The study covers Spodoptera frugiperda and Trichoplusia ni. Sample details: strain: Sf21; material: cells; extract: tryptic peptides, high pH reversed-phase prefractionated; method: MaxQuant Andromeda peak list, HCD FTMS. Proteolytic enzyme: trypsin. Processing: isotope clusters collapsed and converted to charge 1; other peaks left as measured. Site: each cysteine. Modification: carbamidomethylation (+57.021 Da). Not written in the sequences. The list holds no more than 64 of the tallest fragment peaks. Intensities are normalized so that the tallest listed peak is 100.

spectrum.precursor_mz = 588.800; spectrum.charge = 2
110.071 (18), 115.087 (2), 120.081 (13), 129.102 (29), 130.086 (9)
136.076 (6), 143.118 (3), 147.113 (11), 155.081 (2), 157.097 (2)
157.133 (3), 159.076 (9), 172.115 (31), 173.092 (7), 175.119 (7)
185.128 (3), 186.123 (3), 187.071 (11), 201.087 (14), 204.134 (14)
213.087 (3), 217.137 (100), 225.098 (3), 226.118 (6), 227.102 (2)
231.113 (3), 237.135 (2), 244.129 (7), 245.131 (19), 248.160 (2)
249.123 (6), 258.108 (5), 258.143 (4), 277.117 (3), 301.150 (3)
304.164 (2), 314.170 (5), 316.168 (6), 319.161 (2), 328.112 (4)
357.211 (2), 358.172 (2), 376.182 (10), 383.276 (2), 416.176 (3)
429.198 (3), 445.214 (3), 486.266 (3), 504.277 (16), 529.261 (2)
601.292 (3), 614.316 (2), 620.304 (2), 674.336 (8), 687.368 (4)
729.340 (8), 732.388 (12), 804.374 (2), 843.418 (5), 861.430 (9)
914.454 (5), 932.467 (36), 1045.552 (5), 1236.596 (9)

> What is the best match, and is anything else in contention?
MIAEIDKGDGK
Posterior probability: 0.99

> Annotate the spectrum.
217.14 = a2; 932.47 = y9; 129.10 = y1-18; 245.13 = b2; 504.28 = y5; 201.09 = internal-AE; 204.13 = y2; 732.39 = y7; 147.11 = y1; 376.18 = y4; 861.43 = y8; 130.09 = y1-17; 244.13 = y5-17(2+); 173.09 = internal-AE-28; 316.17 = b3; 843.42 = y8-18; 314.17 = internal-IAE; 914.45 = y9-18; 1045.55 = y10; 185.13 = internal-IA; 445.21 = b4; 429.20 = internal-AEID; 416.18 = internal-DKGD; 486.27 = y5-18; 301.15 = y3-18; 157.13 = internal-IA-28; 186.12 = y2-18; 601.29 = y6-18; 357.21 = internal-IDK; 319.16 = y3; 358.17 = y4-18

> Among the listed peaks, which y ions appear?
y1, y2, y3, y4, y5, y7, y8, y9 and y10.

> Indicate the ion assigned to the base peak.
At m/z 217.137: a2, corresponding to the first 2 residues (MI), charge 1+, minus CO.